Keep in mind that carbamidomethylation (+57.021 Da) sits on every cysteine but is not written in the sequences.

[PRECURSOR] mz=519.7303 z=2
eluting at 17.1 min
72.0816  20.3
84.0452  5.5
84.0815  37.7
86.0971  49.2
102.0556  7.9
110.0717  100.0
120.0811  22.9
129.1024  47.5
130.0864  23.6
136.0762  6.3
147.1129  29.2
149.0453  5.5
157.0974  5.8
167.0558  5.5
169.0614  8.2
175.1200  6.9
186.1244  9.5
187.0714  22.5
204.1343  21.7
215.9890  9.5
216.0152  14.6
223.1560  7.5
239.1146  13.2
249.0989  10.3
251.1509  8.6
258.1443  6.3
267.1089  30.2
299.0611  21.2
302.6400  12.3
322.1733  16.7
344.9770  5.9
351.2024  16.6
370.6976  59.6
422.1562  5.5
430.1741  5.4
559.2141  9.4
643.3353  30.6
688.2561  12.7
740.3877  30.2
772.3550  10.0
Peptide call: HEYEEFGK
Match probability: 99%
PTMs: none | Elemental formula: C47H63N11O16 | Bonds covered: 6 of 7 | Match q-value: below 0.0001 | From protein: Actin 6a (EmuJ_001191400, A0A068Y1J2) | Precursor neutral mass: 1037.446 Da | Order not fixed by the main ion series: H1-E2
Peak assignments:
84.0452 → E-H2O immonium
84.0815 → K-NH3 immonium
102.0556 → E immonium
110.0717 → H immonium
120.0811 → F immonium
129.1024 → y(1)-H2O
130.0864 → y(1)-NH3
136.0762 → Y immonium
147.1129 → y(1)
186.1244 → y(2)-H2O
204.1343 → y(2)
239.1146 → a(2)
249.0989 → b(2)-H2O
267.1089 → b(2)
351.2024 → y(3)
422.1562 → int(EYE)
430.1741 → b(3)
559.2141 → b(4)
688.2561 → b(5)
772.3550 → y(6)

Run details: The sample was prepared from Echinococcus multilocularis. The study characterises the proteome of in vitro grown Echinococcus multilocularis metacestodes, comparing vesicle tissue, vesicle fluid and conditioned culture medium, plus vesicle fluid from infected mice, and uses targeted proteomics to follow uptake of HA-tagged antigen B subunits. Sample details: material: metacestode vesicle tissue; method: nanoLC C18, Q Exactive, data-dependent label-free. The sample was digested using trypsin. Acquired with HCD fragmentation.